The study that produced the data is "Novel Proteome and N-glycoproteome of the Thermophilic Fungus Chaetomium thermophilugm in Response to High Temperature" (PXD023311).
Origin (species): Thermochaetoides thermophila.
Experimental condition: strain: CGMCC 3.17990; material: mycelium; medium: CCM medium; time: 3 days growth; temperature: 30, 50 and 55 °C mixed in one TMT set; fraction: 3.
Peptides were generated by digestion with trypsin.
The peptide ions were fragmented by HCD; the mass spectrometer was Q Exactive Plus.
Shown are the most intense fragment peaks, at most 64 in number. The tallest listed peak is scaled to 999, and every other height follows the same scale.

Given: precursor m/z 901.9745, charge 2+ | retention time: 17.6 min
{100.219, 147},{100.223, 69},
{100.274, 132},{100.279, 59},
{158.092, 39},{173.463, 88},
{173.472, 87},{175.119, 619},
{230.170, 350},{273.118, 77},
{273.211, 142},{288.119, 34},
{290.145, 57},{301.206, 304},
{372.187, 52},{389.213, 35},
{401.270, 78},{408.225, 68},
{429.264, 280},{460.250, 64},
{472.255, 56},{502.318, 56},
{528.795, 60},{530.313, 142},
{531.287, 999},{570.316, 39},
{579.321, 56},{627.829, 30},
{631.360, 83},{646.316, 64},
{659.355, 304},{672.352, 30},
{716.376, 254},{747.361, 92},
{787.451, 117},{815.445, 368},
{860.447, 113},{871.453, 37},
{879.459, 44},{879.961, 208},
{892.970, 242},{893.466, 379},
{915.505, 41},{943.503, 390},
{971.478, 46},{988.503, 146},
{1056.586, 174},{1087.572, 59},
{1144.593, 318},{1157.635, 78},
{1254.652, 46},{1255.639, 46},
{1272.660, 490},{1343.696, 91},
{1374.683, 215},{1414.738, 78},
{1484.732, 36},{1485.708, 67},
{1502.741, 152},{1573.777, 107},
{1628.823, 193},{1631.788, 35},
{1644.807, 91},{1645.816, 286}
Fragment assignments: 158.092 (y1-NH3), 175.119 (y1), 230.170 (tag ion), 273.118 (y2-NH3), 273.211 (a1), 288.119 (int(TEG)), 290.145 (y2), 301.206 (b1), 372.187 (y3-NH3), 389.213 (y3), 401.270 (a2), 429.264 (b2), 460.250 (y4), 502.318 (a3), 530.313 (b3), 531.287 (y5), 631.360 (a4), 646.316 (y6), 659.355 (b4), 716.376 (b5), 747.361 (y7), 787.451 (a6), 815.445 (b6), 860.447 (y8), 892.970 (precursor-H2O^2+), 893.466 (precursor-NH3^2+), 915.505 (a7), 943.503 (b7), 971.478 (y9-NH3), 988.503 (y9), 1056.586 (b8), 1087.572 (y10), 1144.593 (y11), 1157.635 (b9), 1254.652 (b10-H2O), 1255.639 (b10-NH3), 1272.660 (b10), 1343.696 (b11), 1374.683 (y13), 1414.738 (b12), 1484.732 (y14-H2O), 1485.708 (y14-NH3), 1502.741 (y14), 1628.823 (b14)
Ranked matches:
1. (+229.16)-AQTEGVQLTDAAVDR - confident
Modified residues: a TMT 6/10/11-plex tag on the N-terminus; Calculated monoisotopic mass: 1801.9373 Da; Precursor mass error: -1.6 ppm; Matched intensity: 82%; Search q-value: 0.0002; Species: Chaetomium thermophilum; Residues whose order the peaks leave open: none